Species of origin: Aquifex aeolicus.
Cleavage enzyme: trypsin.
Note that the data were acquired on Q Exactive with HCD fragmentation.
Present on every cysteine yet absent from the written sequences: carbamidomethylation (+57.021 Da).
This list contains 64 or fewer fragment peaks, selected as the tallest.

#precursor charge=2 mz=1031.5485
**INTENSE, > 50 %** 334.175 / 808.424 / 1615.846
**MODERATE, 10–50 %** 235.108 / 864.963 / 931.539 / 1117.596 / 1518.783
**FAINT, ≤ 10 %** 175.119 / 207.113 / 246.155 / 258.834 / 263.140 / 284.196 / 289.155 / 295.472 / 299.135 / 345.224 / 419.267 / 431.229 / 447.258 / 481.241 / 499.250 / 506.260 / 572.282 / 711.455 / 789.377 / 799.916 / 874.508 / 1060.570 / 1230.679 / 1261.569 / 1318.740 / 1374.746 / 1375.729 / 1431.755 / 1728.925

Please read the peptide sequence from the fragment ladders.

Precursor m/z = 1031.5485, charge = 2+, neutral mass = 2061.082 Da.

y series, C-terminal residue first, counted from water plus a proton (19.018):
y1 175.119: +156.101 = R
y2 246.155: +71.036 = A
y3 345.224: +99.069 = V
y ion 711.455: +366.231 = residues left unassigned
y ion 874.508: +163.053 = Y
y ion 931.539: +57.031 = G
y ion 1060.570: +129.031 = E
y ion 1117.596: +57.026 = G
y ion 1230.679: +113.083 = L/I
y ion 1374.746: +144.067 = a gap consistent with G + S
y ion 1431.755: +57.009 = G
y ion 1518.783: +87.028 = S
y ion 1615.846: +97.063 = P
y ion 1728.925: +113.079 = L/I
Going from the last y ion to the whole peptide (MH+): 333.16 = a gap consistent with F + W

b ladder from the N-terminus, baseline proton = 1.007:
b2 235.108: +234.101 = a gap consistent with A + Y, or F + S, or H + P
b3 334.175: +99.067 = V
b4 447.258: +113.083 = L/I

Combined: {234.101}VLPSG{144.067}LGEGY{366.231}VAR. These steps give only the mass of each gap. L = Leu or Ile.

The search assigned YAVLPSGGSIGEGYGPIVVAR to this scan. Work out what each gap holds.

YA accounts for the 234.101 gap (calc. 234.100).
GS accounts for the 144.067 gap (calc. 144.053).
GPIV accounts for the 366.231 gap (calc. 366.227).
The peptide's calculated mass is 2061.089 Da.

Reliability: 99%
Assigned peaks:
- y17, 1615.846
- b3, 334.175
- y17^2, 808.424
- b2, 235.108
- y11, 1117.596
- y18^2, 864.963
- y9, 931.539
- y16, 1518.783
- y15, 1431.755
- y12, 1230.679
- b4, 447.258
- a4, 419.267
- y3, 345.224
- y7, 711.455
- y18, 1728.925
- y1, 175.119
- y2, 246.155
- a2, 207.113
- internal AVL, 284.196
- y14, 1374.746
- y17-NH3^2, 799.916
- internal PSGGSI, 499.250
- y10, 1060.570
- internal YGPI, 431.229
- internal PSGG, 299.135
- y8, 874.508